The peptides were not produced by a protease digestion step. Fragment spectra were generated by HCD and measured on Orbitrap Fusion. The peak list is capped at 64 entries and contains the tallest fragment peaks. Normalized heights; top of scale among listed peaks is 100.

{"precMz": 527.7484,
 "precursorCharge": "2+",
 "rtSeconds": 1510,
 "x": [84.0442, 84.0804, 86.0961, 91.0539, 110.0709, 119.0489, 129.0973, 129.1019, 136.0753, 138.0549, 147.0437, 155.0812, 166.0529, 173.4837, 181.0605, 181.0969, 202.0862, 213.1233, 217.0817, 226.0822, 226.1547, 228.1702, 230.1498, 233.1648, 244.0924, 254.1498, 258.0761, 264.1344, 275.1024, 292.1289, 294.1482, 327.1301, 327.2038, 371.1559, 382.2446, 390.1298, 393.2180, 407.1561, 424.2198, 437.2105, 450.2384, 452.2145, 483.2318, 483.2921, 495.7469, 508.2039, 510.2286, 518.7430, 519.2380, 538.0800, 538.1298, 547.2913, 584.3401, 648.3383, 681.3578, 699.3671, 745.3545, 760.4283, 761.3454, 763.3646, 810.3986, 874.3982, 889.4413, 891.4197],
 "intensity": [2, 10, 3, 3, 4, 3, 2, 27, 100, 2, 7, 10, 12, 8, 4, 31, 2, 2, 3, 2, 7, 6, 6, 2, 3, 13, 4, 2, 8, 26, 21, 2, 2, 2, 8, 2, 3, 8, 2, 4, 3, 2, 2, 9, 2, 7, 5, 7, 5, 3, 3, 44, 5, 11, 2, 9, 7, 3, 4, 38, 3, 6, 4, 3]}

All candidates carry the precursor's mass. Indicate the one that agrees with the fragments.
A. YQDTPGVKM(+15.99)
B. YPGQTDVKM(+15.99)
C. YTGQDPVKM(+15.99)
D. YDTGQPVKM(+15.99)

(A)

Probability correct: 99%
Peak assignments: 136.0753 -> immonium Y | 547.2913 -> y5 | 763.3646 -> y7 | 292.1289 -> b2 | 294.1482 -> y2 | 254.1498 -> PGV internal | 166.0529 -> y1 | 648.3383 -> y6 | 155.0812 -> PG internal | 84.0804 -> immonium K-NH3 | 699.3671 -> y7-CH4SO | 483.2921 -> y5-CH4SO | 382.2446 -> PGVK internal | 407.1561 -> b3 | 275.1024 -> b2-NH3 | 508.2039 -> b4 | 518.7430 -> p-H2O++ | 745.3545 -> y7-H2O | 230.1498 -> y2-CH4SO | 874.3982 -> y8-NH3 | 228.1702 -> VK internal | 519.2380 -> p-NH3++ | 584.3401 -> y6-CH4SO | 761.3454 -> b7 | 437.2105 -> y8-H2O++ | 889.4413 -> b8 | 244.0924 -> QD internal | 217.0817 -> DT internal | 450.2384 -> y4 | 891.4197 -> y8 | 393.2180 -> y3 | 84.0442 -> immonium Q-NH3 | 371.1559 -> DTPG internal | 495.7469 -> p-CH4SO++ | 264.1344 -> a2 | 390.1298 -> b3-NH3